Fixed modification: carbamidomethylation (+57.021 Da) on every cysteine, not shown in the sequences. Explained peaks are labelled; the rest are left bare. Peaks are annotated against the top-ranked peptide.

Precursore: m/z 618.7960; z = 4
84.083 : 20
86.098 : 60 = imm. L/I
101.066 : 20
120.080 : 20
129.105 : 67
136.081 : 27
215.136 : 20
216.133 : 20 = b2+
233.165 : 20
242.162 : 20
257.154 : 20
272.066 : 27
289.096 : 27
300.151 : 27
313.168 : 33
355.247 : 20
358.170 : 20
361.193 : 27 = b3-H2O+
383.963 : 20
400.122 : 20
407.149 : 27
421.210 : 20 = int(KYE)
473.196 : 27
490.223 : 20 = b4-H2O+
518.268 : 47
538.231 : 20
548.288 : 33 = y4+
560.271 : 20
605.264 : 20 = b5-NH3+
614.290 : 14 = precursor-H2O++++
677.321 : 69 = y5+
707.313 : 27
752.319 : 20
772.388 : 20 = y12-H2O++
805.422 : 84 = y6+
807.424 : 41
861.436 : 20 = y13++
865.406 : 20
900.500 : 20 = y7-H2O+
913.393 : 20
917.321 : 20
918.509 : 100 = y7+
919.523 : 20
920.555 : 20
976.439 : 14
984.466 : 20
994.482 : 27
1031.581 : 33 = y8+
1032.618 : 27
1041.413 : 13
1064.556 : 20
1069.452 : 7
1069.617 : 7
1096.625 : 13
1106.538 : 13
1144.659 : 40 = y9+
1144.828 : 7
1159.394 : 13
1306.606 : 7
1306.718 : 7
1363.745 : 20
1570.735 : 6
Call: SKYENECECQLLLKEMLER [high]
Mass error: +2.2 ppm; Share of listed intensity explained: 38%; Source protein: Filensin (BFSP1, Q06002); Residues: 124-142; Precursor neutral mass: 2471.155 Da; Order not fixed by the main ion series: S1-K2, Y3-E6, C7-Q10, M16-R19

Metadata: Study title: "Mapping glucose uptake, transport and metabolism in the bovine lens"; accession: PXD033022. The origin of the sample is Bos taurus. Lens regions micro-dissected, homogenised, SDS-PAGE; 53 kDa band excised, in-gel trypsin digestion; nano C18 LC-MS/MS on TripleTOF, data-dependent acquisition, ProteinPilot search against bovine UniProt. Peptides were generated by digestion with trypsin. Spectrometer: TripleTOF 5600.